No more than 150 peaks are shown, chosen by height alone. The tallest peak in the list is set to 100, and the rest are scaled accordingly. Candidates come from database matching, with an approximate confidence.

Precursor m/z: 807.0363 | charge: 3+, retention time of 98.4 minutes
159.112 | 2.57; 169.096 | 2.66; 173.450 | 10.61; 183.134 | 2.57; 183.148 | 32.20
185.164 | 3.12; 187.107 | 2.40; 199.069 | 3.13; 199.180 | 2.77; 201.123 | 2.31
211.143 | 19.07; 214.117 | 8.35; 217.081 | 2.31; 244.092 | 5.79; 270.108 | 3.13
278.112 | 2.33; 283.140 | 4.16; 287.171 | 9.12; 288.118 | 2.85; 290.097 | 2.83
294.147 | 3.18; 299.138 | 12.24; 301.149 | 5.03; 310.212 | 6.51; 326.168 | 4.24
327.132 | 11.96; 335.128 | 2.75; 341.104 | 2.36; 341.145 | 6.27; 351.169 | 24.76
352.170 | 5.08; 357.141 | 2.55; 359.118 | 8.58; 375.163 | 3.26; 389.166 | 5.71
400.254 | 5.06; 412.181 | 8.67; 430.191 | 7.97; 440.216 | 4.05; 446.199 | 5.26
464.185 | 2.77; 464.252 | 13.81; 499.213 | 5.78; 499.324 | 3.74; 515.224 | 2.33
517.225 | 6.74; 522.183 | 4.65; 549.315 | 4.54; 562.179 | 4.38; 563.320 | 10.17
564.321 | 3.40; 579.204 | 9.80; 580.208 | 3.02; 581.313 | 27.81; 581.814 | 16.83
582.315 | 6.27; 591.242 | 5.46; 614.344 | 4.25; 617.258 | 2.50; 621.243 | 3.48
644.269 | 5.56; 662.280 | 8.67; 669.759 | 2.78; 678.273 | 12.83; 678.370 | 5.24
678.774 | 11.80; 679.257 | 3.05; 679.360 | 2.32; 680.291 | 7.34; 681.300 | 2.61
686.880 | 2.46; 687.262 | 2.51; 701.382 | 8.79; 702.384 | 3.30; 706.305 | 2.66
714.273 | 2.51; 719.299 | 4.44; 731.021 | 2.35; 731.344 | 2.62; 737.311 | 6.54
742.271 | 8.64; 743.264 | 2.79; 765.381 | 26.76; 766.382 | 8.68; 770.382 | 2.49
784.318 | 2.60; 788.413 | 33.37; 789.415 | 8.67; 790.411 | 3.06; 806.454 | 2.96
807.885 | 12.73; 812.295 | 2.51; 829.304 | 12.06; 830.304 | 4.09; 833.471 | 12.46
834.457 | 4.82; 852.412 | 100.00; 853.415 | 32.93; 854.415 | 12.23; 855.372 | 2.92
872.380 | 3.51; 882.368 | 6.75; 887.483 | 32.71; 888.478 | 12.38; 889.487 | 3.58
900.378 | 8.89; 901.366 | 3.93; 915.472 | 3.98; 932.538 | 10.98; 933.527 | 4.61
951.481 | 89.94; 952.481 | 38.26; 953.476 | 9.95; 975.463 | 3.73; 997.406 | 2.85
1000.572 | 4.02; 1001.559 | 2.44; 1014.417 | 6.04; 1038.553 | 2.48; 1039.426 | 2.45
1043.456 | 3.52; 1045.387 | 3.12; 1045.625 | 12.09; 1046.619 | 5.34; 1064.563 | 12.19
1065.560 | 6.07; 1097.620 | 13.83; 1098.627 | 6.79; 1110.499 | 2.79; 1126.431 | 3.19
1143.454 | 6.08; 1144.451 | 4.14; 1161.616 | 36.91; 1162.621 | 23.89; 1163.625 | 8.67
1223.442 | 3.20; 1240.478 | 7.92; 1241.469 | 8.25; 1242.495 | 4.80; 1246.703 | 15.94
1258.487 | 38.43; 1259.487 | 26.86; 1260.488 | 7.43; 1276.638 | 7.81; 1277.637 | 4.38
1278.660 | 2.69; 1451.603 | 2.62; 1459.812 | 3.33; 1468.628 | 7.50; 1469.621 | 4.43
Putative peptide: AAASESYGYNEDPIVSSDVIGM(+15.99)K 0.99
Modifications: oxidation on M22; Molecular formula: C103H159N25O40S; Precursor mass error: -1.1 ppm; Explained intensity: 74%; Bond coverage: 18 of 22; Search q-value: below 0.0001
Fragment matches:
159.112 → internal VS-28
169.096 → internal VS-18
183.148 → internal PI-28
187.107 → internal VS
199.069 → internal SE-18
211.143 → internal PI
214.117 → b3
217.081 → internal SE
244.092 → internal NE
270.108 → internal ASE-18
278.112 → internal YN
283.140 → b4-18
287.171 → y3-64
288.118 → internal ASE
290.097 → internal SSD
294.147 → y2
301.149 → b4
310.212 → internal PIV
326.168 → internal DPI
351.169 → y3
352.170 → y3 iso1
359.118 → internal NED
389.166 → internal VSSD
400.254 → y4-64
412.181 → b5-18
430.191 → b5
464.252 → y4
499.213 → b6-18
499.324 → y5-64
517.225 → b6
522.183 → internal YNED
549.315 → y11-64^2
563.320 → y5
564.321 → y5 iso1
581.313 → y11^2
581.814 → y11^2 iso1
582.315 → y11^2 iso2
662.280 → b7-18
680.291 → b7
681.300 → b7 iso1
701.382 → y7-64
702.384 → y7-64 iso1
719.299 → b8-18
737.311 → b8
765.381 → y7
766.382 → y7 iso1
788.413 → y8-64
789.415 → y8-64 iso1
790.411 → y8-64 iso2
852.412 → y8
853.415 → y8 iso1
854.415 → y8 iso2
872.380 → a9
882.368 → b9-18
887.483 → y9-64
900.378 → b9
951.481 → y9
952.481 → y9 iso1
953.476 → y9 iso2
1000.572 → y10-64
1014.417 → b10
1064.563 → y10
1065.560 → y10 iso1
1097.620 → y11-64
1098.627 → y11-64 iso1
1126.431 → b11-17
1143.454 → b11
1144.451 → b11 iso1
1161.616 → y11
1162.621 → y11 iso1
1163.625 → y11 iso2
1240.478 → b12-18
1241.469 → b12-17
1258.487 → b12
1259.487 → b12 iso1
1260.488 → b12 iso2
1276.638 → y12
1277.637 → y12 iso1
1451.603 → b14-17
1468.628 → b14
1469.621 → b14 iso1

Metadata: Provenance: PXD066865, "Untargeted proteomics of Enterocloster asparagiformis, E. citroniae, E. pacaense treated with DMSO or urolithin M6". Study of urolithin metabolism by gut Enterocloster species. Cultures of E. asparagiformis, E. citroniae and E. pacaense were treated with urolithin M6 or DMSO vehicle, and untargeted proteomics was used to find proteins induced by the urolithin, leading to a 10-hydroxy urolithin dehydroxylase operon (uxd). Sample details: material: cell lysate; treatment: vehicle (DMSO); time: 4 h. The peptides result from digestion with trypsin. Spectra were acquired on Orbitrap Fusion.